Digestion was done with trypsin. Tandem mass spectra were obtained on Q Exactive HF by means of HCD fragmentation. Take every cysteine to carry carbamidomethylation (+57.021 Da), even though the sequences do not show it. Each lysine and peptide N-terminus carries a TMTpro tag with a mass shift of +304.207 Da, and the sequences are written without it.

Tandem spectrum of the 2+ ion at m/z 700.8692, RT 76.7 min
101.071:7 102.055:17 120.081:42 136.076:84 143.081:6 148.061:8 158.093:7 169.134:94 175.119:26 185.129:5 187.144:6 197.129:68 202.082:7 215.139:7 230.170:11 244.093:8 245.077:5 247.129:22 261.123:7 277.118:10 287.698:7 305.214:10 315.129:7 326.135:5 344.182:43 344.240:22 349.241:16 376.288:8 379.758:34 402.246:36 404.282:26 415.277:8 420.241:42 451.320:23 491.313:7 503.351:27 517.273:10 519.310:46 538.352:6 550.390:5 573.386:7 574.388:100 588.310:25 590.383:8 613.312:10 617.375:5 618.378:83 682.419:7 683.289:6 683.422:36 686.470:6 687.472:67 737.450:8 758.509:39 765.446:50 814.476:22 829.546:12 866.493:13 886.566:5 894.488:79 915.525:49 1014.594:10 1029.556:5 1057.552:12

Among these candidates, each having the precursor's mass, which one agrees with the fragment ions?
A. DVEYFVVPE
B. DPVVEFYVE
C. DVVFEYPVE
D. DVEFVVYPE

C, sequence DVVFEYPVE. In terms of matched b and y ions, the counts are 5 for A, 3 for B, 9 for C and 4 for D.

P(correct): 0.99
Assignments:
y1: 148.061
y2: 247.129
y3: 344.182
b1: 420.241
b2: 519.310
b3: 618.378
b4: 765.446
b5: 894.488
b6: 1057.552
a2: 491.313
a3: 590.383
a4: 737.450
a5: 866.493
a6: 1029.556
Imm-E: 102.055
Imm-F: 120.081
Imm-Y: 136.076
whole tag: 305.214